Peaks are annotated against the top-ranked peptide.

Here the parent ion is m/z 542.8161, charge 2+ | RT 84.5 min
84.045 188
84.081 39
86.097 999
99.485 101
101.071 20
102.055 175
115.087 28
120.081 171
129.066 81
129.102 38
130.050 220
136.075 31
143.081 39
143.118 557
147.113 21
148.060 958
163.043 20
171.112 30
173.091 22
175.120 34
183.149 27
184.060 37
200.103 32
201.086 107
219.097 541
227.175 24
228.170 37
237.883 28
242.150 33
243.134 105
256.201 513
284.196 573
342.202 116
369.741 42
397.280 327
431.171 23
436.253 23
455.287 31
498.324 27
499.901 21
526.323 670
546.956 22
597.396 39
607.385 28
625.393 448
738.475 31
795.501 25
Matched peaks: y1 148.060; y2 219.097; b1 171.112; b2 284.196; b3 397.280; b4 526.323; b5 625.393; b6 738.475; b7 795.501; y1-H2O 130.050; y2-H2O 201.086; b5-H2O 607.385; a1 143.118; a2 256.201; a4 498.324; a5 597.396; int(GA-CO) 101.071; int(AA-CO) 115.087; int(GA) 129.066; int(AA) 143.081; int(GAA) 200.103; int(LL) 227.175; int(LGA) 242.150; int(LE) 243.134; int(LEV) 342.202; int(LLEV) 455.287; immonium E-H2O 84.045; immonium L/I 86.097; immonium E 102.055
Candidate: (cam)-ILLEVLGAAE (probable, 85%) or anything else (unlikely, 15%)
Mods: carbamidomethylation on the N-terminus; Elemental formula: C49H85N11O16; Monoisotopic mass: 1083.6176 Da; Cleavages seen: 9 of 9; Protein match: Annexin (PHATR_44109, B5Y5D4); Residues: 321-330

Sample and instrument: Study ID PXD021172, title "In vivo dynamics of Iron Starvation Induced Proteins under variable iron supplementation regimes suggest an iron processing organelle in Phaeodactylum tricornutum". Taxon: Phaeodactylum tricornutum. Experimental condition: material: cells. The sample was digested using trypsin. Recorded on Q Exactive Plus.